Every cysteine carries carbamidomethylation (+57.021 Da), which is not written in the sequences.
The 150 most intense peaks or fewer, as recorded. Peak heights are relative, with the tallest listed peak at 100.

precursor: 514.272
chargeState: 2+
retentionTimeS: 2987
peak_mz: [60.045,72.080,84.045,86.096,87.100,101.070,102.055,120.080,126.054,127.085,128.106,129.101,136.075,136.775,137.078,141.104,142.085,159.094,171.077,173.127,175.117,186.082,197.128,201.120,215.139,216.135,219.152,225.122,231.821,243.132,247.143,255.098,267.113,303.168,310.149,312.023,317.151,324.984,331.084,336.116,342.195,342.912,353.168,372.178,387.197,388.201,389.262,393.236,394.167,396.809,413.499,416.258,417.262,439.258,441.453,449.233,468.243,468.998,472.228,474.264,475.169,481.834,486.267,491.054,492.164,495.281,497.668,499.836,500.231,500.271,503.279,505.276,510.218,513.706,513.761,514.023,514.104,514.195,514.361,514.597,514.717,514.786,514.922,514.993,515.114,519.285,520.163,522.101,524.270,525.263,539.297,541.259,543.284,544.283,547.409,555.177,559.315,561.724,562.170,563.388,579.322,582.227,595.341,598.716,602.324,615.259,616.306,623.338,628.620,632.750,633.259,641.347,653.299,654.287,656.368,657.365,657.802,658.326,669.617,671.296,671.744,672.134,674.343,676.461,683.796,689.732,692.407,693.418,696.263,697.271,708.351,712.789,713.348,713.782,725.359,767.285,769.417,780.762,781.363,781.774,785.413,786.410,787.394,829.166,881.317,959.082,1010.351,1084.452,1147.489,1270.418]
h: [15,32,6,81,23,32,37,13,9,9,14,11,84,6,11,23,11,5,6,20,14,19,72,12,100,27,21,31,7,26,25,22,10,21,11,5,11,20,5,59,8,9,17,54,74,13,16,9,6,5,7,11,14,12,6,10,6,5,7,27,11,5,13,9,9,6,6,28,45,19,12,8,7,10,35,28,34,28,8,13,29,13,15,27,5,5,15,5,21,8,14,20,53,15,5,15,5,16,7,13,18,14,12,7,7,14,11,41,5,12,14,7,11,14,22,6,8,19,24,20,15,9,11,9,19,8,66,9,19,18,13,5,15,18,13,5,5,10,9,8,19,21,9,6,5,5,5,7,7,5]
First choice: EIEIGVPDR, 99%
PTMs: none
Calculated mass: 1026.5346 Da
Share of listed intensity explained: 26%
Bond coverage: 6 of 8
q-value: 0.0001
From protein: AAA family ATPase (spoVK, I3R831)
Observed mass: 1026.529 Da
Annotation: 175.117: y1 | 387.197: y3 | 486.267: y4 | 543.284: y5 | 656.368: y6 | 785.413: y7 | 243.132: b2 | 372.178: b3 | 641.347: b6 | 225.122: b2-H2O | 524.270: b5-H2O | 623.338: b6-H2O | 102.055: a1 | 215.139: a2 | 72.080: imm. V | 84.045: imm. E-H2O | 86.096: imm. L/I | 388.201: y3 isotope | 544.283: y5 isotope | 657.365: y6 isotope

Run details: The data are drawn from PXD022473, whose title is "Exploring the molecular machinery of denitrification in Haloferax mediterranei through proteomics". Sample from Haloferax mediterranei ATCC 33500. Sample conditions: strain: R-4 (ATCC 33500); material: membrane fraction (detergent micelles); genotype: wild type; treatment: anaerobic with 50 mM nitrate (denitrifying); time: 6 days anaerobic incubation; medium: 20% salt water with 0.5% yeast extract; extract: Triton X-100 solubilised membrane proteins; method: reversed-phase peptide LC, positive ESI QTOF, Auto MS/MS. Peptides were generated by digestion with trypsin. Fragmentation mode: CID.